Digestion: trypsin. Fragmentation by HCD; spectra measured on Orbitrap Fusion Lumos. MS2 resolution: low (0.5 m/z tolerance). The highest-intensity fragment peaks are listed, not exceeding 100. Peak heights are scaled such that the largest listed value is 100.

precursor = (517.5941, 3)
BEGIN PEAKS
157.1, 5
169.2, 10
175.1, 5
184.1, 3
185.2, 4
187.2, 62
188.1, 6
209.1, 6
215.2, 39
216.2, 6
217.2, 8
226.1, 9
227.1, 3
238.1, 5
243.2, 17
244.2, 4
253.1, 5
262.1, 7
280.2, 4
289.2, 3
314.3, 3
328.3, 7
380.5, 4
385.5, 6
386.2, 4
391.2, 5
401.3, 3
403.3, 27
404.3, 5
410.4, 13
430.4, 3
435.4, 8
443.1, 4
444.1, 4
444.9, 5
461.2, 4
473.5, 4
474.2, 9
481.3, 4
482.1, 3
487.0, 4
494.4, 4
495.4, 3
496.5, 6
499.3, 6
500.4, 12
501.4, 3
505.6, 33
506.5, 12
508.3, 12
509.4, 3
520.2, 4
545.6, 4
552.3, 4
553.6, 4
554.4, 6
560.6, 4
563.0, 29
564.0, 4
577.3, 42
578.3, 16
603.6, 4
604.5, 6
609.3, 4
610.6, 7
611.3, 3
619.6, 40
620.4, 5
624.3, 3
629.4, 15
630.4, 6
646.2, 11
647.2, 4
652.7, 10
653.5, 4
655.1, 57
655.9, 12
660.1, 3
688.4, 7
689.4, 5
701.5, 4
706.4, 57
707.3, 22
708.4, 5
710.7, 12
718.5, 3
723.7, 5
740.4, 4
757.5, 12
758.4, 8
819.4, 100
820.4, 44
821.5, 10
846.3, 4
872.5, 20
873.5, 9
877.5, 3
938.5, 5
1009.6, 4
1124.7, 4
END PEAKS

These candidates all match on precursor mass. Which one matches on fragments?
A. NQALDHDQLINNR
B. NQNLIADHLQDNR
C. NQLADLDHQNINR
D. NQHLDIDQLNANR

NQALDHDQLINNR, listed as A. Matched b and y ions: 17 for A, 8 for B, 11 for C and 9 for D.

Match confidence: 0.99
Explained peaks:
175.1,y1
289.2,y2
403.3,y3
629.4,y5
757.5,y6
872.5,y7
1009.6,y8
505.6,y8 2+
1124.7,y9
563.0,y9 2+
619.6,y10 2+
655.1,y11 2+
243.2,b2
314.3,b3
157.1,y1-H2O
499.3,y4-NH3
226.1,b2-NH3
215.2,a2
404.3,y3 isotope
630.4,y5 isotope
873.5,y7 isotope